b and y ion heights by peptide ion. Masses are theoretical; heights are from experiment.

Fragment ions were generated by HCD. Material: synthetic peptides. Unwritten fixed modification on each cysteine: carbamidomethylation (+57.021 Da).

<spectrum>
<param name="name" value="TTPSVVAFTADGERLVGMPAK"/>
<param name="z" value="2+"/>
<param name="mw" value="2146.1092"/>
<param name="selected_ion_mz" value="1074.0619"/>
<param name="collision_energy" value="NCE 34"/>
<mz_values>147.113 203.103 218.150 315.203 486.256 503.265 602.333 715.417 781.903 871.518 973.014 1057.582 1172.609 1243.646 1344.694 1491.762 1562.800 1644.859 1661.868 1832.921</mz_values>
<intensity_values>31 12 16 93 8 33 13 7 12 12 51 67 24 33 58 61 100 11 46 14</intensity_values>
<ann>"y1" "b2" "y2" "y3" "b5" "y5" "y6" "y7" "y15²⁺" "y8" "y19²⁺" "y10" "y11" "y12" "y13" "y14" "y15" "b16" "y16" "b18"</ann>
</spectrum>

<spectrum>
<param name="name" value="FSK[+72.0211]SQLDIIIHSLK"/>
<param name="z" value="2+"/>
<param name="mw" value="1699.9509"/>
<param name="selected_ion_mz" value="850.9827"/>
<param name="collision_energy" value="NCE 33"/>
<mz_values>147.113 235.108 260.197 347.229 435.224 484.288 522.256 597.372 650.314 710.456 733.932 777.448 823.540 878.425 938.567 991.509 1051.651 1104.594 1179.710 1266.742 1466.858 1554.853</mz_values>
<intensity_values>27 11 14 59 33 100 14 62 9 49 4 5 29 8 61 6 61 4 27 94 10 6</intensity_values>
<ann>"y1" "b2" "y2" "y3" "b3" "y4" "b4" "y5" "b5" "y6" "y12²⁺" "y13²⁺" "y7" "b7" "y8" "b8" "y9" "b9" "y10" "y11" "y12" "b13"</ann>
</spectrum>

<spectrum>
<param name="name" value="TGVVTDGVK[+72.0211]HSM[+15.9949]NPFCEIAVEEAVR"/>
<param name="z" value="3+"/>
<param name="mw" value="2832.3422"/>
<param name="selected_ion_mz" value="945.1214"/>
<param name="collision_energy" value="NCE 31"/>
<mz_values>159.076 175.119 258.145 274.187 345.224 357.213 387.211 458.261 474.267 573.288 577.296 603.310 661.824 702.378 707.835 729.378 756.362 773.415 886.499 909.911 929.494 1015.542 1030.974 1180.548 1300.620 1322.641 1414.663 1419.694</mz_values>
<intensity_values>73 100 96 4 8 22 18 3 6 27 7 27 6 35 20 31 9 78 37 10 4 19 3 3 26 5 9 1</intensity_values>
<ann>"b2" "y1" "b3" "y2" "y3" "b4" "y7²⁺" "b5" "y4" "b6" "b11²⁺" "y5" "y11²⁺" "y6" "b13²⁺" "b8" "b14²⁺" "y7" "y8" "b16²⁺" "b9" "y9" "b18²⁺" "b21²⁺" "b12" "y11" "b13" "y12"</ann>
</spectrum>

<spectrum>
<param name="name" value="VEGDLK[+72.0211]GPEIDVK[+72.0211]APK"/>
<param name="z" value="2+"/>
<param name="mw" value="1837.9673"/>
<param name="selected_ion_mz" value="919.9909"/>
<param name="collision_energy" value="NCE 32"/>
<mz_values>147.113 229.118 244.166 286.140 315.203 401.167 514.251 515.319 534.800 614.387 663.369 714.367 719.911 729.414 771.388 842.498 868.441 971.541 1068.594 1125.615 1225.595 1324.663 1325.731 1610.864</mz_values>
<intensity_values>12 27 37 19 25 27 8 14 9 17 1 10 1 13 6 3 1 2 25 100 1 1 26 5</intensity_values>
<ann>"y1" "b2" "y2" "b3" "y3" "b4" "b5" "y4" "y9²⁺" "y5" "y11²⁺" "b6" "y12²⁺" "y6" "b7" "y7" "b8" "y8" "y9" "y10" "b11" "b12" "y11" "y14"</ann>
</spectrum>